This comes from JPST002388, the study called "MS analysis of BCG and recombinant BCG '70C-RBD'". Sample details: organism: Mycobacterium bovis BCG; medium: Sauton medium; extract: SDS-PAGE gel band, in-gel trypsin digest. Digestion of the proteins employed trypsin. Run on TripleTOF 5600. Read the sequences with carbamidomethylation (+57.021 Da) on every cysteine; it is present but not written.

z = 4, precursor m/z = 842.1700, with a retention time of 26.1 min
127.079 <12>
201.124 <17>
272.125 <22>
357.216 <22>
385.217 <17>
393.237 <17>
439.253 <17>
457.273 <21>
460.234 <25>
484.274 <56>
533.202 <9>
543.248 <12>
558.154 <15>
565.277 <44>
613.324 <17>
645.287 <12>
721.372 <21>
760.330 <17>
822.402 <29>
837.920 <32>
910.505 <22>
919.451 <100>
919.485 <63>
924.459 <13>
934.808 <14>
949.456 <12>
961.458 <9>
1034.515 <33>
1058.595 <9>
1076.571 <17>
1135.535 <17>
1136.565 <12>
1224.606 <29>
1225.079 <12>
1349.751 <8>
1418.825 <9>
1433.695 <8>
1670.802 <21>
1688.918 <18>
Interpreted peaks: 565.277: y5 | 721.372: y7 +GV | 822.402: y8 +T | 919.451: y9 +P | 460.234: y9^2+ | 1135.535: y11 +TD | 961.458: y28^3+ | 272.125: b3 +GVD | 484.274: b5 +LV | 613.324: b6 +E | 1688.918: b17 | 837.920: prec-17^4+ | 439.253: int(LVEP)
Putative IDs:
1. GVDLVEPDGTTIHVGVVPETSQTDPTGVGDAFR - 0.90
Modified residues: none; Formula: C145H229N39O53; Calculated monoisotopic mass: 3364.6423 Da; Intensity explained: 47%; Bond coverage: 9 of 32; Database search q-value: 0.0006